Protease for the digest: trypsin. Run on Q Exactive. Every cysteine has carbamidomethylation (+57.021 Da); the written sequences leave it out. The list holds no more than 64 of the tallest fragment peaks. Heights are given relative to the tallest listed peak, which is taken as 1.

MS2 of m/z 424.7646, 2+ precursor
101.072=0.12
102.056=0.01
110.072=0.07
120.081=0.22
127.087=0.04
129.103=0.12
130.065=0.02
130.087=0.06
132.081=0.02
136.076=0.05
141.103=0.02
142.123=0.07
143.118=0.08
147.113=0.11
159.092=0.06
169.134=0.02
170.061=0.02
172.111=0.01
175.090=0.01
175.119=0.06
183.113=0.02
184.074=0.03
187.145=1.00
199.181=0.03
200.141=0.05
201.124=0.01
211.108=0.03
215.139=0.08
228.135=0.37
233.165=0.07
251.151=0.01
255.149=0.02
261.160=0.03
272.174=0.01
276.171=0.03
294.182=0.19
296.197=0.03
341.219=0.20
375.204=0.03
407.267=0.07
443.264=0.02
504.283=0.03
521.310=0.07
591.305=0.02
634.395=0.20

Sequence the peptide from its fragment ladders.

At charge 2+, a precursor m/z of 424.7646 gives a neutral mass of 847.515 Da.

y series, reading in from the C-terminus, initial value water plus a proton (19.018):
y1 147.113: +128.095 = K
y2 294.182: +147.069 = F
y3 407.267: +113.085 = L/I
y4 521.310: +114.043 = N
y5 634.395: +113.085 = L/I
Difference between MH+ and the last y ion: 214.13 = perhaps L/I + T (order unknown)

Combined: (214.13 Da)LNLFK. These steps give only the mass of each gap. L is written for L/I.

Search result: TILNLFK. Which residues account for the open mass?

The gap of 214.13 is TI, calculated 214.132.
Its calculated mass is 847.517 Da, and the precursor gives 847.515.

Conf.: secure
Fragment ions: 147.113 y1+, 294.182 y2+, 407.267 y3+, 521.310 y4+, 261.160 y4++, 634.395 y5+, 215.139 b2+, 129.103 y1-H2O+, 130.087 y1-NH3+, 276.171 y2-H2O+, 504.283 y4-NH3+, 187.145 a2+, 200.141 int. LN-CO, 228.135 int. LN, 341.219 int. ILN, 375.204 int. NLF, 120.081 Imm-F